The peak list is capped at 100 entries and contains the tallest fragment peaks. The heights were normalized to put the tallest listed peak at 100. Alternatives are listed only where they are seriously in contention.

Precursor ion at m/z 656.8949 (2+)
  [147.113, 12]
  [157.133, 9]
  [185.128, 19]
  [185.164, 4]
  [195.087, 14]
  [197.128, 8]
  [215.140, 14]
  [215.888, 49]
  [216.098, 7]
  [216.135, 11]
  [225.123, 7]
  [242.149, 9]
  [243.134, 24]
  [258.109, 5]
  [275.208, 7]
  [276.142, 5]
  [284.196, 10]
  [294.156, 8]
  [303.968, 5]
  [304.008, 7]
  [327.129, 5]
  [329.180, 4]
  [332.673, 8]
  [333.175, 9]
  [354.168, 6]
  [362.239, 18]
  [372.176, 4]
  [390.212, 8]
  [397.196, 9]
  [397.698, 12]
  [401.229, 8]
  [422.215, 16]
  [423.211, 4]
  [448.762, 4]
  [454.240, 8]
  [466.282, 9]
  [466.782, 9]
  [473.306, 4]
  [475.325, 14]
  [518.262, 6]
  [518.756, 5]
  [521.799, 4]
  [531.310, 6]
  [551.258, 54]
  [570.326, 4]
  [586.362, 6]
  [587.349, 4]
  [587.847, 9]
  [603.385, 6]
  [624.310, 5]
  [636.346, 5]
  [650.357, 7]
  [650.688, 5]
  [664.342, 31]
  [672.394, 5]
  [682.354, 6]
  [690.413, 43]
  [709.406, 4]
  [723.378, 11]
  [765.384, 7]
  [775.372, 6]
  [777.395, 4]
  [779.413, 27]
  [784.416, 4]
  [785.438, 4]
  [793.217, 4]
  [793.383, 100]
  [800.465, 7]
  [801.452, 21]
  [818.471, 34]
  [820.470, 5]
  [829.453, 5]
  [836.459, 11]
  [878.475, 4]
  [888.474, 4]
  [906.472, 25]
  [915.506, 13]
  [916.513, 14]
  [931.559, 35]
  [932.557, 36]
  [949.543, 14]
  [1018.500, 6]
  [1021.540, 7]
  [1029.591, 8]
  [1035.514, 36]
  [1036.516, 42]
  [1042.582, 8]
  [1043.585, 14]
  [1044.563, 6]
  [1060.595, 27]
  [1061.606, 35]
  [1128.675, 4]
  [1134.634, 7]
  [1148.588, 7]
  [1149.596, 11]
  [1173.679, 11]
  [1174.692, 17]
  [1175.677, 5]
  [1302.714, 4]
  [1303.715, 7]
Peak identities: y1 +K = 147.11, y4 +VQV = 473.31, y8 = 916.51, y9 +L = 1029.59, b2 +AL = 185.13, b3 +V = 284.20, y7-NH3 = 785.44, a2 = 157.13
Best match: ALVLNDTLVQVK
Confidence: probable
Elemental formula: C59H105N15O18; Calculated mass: 1311.7762 Da; From protein: H1 histone family, member X (h1-10, Q802U8); Protein positions: 90-101
Looks chimeric with: HGVQELEIELQSQLSKK, 3+, precursor 656.02. Ions: b2 = 195.09, y2 = 275.21, b3 = 294.16, y3 = 362.24, b4 = 422.22, y4 = 475.33, b5 = 551.26, y5 = 603.39, b6 = 664.34, y6 = 690.41, b7 = 793.38, y7 = 818.47, b8 = 906.47, y8 = 931.56, b9 = 1035.51, y9 = 1060.60, b10 = 1148.59, y10 = 1173.68

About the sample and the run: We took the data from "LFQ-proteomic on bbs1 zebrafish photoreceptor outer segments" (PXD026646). Species: Danio rerio. The sample: material: photoreceptor outer segments (retina); genotype: bbs1 knockout; time: adult, 5 months; extract: sucrose gradient enriched outer segments. Protease for the digest: trypsin. The measurements used Q Exactive HF as the mass spectrometer and HCD for fragmentation.